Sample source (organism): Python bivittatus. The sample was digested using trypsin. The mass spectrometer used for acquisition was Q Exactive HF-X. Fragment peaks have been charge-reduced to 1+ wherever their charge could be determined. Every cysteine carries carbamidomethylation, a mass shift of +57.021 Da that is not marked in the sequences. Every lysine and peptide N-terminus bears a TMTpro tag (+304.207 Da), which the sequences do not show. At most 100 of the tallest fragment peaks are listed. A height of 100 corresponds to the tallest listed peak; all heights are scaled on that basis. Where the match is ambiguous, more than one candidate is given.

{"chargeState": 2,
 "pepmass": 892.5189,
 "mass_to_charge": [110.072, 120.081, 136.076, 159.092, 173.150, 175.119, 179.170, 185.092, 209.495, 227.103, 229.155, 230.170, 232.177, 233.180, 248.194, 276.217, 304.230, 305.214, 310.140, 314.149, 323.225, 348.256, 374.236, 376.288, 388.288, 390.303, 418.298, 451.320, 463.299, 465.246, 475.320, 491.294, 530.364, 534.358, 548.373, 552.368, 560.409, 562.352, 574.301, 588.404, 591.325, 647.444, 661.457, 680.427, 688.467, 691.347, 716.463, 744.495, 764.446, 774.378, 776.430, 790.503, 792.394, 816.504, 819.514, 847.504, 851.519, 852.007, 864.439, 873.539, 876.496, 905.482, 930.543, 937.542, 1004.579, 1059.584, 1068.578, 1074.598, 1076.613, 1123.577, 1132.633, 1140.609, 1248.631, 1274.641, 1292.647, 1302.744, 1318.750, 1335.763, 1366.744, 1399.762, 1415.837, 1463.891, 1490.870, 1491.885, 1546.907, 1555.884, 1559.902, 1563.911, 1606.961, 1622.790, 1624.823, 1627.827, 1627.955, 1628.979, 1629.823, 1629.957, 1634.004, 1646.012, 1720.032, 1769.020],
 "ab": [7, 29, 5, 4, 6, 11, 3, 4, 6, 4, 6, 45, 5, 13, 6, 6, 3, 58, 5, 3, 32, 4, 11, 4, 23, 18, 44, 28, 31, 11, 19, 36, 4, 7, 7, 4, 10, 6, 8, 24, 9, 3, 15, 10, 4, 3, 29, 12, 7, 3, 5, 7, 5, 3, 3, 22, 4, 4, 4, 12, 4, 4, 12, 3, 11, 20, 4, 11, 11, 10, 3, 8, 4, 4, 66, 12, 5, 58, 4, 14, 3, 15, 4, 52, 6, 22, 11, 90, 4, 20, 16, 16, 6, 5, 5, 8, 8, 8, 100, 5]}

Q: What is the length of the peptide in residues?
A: Residue count: 10.

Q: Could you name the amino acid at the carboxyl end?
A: Residue: leucine or isoleucine (L/I).

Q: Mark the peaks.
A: [(305.214, "whole tag"), (1491.885, "b8-CH4SO+"), (418.298, "b1+"), (716.463, "b4+"), (588.404, "b3+"), (1555.884, "b8+"), (847.504, "b5+"), (1059.584, "b7-CH4SO+"), (475.320, "b2+"), (390.303, "a1+"), (661.457, "y3+"), (873.539, "y5-CH4SO+"), (930.543, "b6-CH4SO+"), (1302.744, "y9-CH4SO+"), (1004.579, "y6-CH4SO+"), (1123.577, "b7+"), (560.409, "a3+"), (790.503, "y4+"), (229.155, "y2+"), (1366.744, "y9+"), (688.467, "a4+"), (1068.578, "y6+"), (1132.633, "y7-CH4SO+"), (937.542, "y5+"), (819.514, "a5+")]

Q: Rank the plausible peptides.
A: LGLQMM[Oxidation]EKPL
Chance of being right: 99%